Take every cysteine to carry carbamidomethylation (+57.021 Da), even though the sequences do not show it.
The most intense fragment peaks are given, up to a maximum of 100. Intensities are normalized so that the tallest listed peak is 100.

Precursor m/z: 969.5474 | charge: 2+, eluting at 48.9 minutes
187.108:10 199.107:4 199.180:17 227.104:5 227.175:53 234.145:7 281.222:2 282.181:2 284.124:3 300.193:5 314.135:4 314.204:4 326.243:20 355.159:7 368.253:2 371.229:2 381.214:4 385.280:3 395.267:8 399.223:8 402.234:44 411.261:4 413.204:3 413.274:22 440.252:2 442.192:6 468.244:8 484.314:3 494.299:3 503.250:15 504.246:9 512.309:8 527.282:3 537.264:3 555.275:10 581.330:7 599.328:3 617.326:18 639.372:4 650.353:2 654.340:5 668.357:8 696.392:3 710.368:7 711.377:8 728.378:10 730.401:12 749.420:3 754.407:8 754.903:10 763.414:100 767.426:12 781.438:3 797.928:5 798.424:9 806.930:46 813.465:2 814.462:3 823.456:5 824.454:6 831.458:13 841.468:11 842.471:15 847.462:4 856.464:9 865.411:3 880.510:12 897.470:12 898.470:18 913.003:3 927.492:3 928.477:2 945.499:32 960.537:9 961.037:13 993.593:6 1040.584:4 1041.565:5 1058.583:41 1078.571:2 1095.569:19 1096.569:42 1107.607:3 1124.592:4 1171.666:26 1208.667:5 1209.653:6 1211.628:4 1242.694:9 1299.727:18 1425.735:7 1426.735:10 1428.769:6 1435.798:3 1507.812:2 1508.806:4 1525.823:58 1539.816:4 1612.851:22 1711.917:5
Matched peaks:
| m/z | ion |
|---|---|
| 187.108 | VS internal |
| 199.107 | TP internal |
| 199.180 | a(2) |
| 227.104 | PE internal |
| 227.175 | b(2) |
| 234.145 | y(2) |
| 282.181 | LVS-H2O internal |
| 284.124 | PEG internal |
| 300.193 | LVS internal |
| 314.135 | SPE internal |
| 326.243 | b(3) |
| 355.159 | PEGA internal |
| 385.280 | a(4) |
| 395.267 | b(4)-H2O |
| 402.234 | y(4) |
| 413.204 | VSPE internal |
| 413.274 | b(4) |
| 468.244 | PEGAI internal |
| 581.330 | PEGAIL internal |
| 617.326 | y(6) |
| 639.372 | b(6) |
| 696.392 | b(7) |
| 730.401 | y(7) |
| 749.420 | b(8)-H2O |
| 754.407 | y(15)-H2O++ |
| 754.903 | y(15)-NH3++ |
| 763.414 | y(15)++ |
| 767.426 | b(8) |
| 797.928 | y(16)-H2O++ |
| 798.424 | y(16)-NH3++ |
| 806.930 | y(16)++ |
| 831.458 | y(8) |
| 847.462 | y(17)-H2O++ |
| 856.464 | y(17)++ |
| 880.510 | b(9) |
| 913.003 | y(18)++ |
| 927.492 | y(9)-H2O |
| 928.477 | y(9)-NH3 |
| 945.499 | y(9) |
| 960.537 | parent-H2O++ |
| 961.037 | parent-NH3++ |
| 993.593 | b(10) |
| 1040.584 | y(10)-H2O |
| 1041.565 | y(10)-NH3 |
| 1058.583 | y(10) |
| 1171.666 | y(11) |
| 1242.694 | y(12) |
| 1299.727 | y(13) |
| 1428.769 | y(14) |
| 1507.812 | y(15)-H2O |
| 1508.806 | y(15)-NH3 |
| 1525.823 | y(15) |
| 1612.851 | y(16) |
| 1711.917 | y(17) |
Top candidate: LLVSPEGAILNTINTPASK (confidence 99%)
Mods: none; Elemental formula: C86H148N22O28; Intensity explained: 71%; Cleavages seen: 15 of 18; Neutral mass: 1937.080 Da; Residues the ladder does not order: N14-T15, P16-A17, S18-K19

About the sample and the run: Conditions of this sample: run type: standard. Precursor fragmentation: HCD. These are synthetic peptides, not a digest.